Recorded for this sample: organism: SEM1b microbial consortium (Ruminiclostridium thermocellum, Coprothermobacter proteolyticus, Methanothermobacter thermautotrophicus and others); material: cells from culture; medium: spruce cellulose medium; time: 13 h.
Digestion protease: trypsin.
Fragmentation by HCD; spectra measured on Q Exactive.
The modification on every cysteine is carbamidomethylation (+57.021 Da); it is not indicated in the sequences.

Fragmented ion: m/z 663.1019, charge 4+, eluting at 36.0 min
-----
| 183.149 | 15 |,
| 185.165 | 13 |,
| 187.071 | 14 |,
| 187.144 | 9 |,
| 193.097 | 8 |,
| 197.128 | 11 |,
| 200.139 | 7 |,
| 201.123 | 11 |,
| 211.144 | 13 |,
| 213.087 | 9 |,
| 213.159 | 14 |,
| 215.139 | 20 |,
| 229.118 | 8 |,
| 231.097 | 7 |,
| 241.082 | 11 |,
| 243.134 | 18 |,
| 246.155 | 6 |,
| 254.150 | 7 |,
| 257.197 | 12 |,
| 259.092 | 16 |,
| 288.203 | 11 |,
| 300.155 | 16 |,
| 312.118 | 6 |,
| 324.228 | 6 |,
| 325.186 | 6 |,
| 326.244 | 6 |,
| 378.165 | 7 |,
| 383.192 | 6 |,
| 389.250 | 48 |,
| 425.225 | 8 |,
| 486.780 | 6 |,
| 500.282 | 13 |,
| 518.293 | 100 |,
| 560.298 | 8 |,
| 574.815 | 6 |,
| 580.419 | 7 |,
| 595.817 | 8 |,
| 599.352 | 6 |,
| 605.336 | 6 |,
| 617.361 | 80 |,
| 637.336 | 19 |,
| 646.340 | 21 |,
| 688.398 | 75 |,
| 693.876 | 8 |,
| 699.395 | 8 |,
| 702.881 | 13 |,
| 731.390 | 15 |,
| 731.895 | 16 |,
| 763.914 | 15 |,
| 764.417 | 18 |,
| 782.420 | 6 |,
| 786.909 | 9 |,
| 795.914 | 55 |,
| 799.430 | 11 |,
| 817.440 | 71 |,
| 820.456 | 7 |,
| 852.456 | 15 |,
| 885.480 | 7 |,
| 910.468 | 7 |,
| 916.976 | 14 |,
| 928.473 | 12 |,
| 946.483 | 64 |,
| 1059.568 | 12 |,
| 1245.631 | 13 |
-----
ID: KKPIIM(+15.99)STGM(+15.99)ATLGEIEEAVETIR
Certainty: 0.99
Also possible: none close
Molecular formula: C113H197N29O39S2
Calculated monoisotopic mass: 2648.3765 Da
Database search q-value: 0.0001
Organism: Acetivibrio thermocellus
Observed mass: 2648.378 Da
Residues whose order the peaks leave open: P3-I5, M6-G9, I23-R24
Annotated peaks: 183.149 [int. PI-CO] | 187.071 [int. GE] | 187.144 [int. TL-CO] | 197.128 [int. TL-H2O] | 201.123 [int. VE-CO] | 211.144 [int. PI] | 213.087 [int. ET-H2O] | 215.139 [int. TL] | 229.118 [int. VE] | 231.097 [int. ET] | 241.082 [int. EE-H2O] | 243.134 [int. EI] | 257.197 [b2] | 259.092 [int. EE] | 288.203 [y2] | 300.155 [int. LGE] | 324.228 [int. PII] | 389.250 [y3] | 486.780 [b9^2] | 500.282 [y4-H2O] | 518.293 [y4] | 560.298 [b10^2] | 580.419 [b5] | 595.817 [b11^2] | 599.352 [y5-H2O] | 617.361 [y5] | 637.336 [b12-H2O^2] | 646.340 [b12^2] | 688.398 [y6] | 693.876 [b13-H2O^2] | 702.881 [b13^2] | 731.390 [b14^2] | 731.895 [b14^2 M+1] | 786.909 [b15-H2O^2] | 795.914 [b15^2] | 799.430 [y7-H2O] | 817.440 [y7] | 852.456 [b16^2] | 916.976 [b17^2] | 928.473 [y8-H2O] | 946.483 [y8] | 1059.568 [y9] | 1245.631 [y11]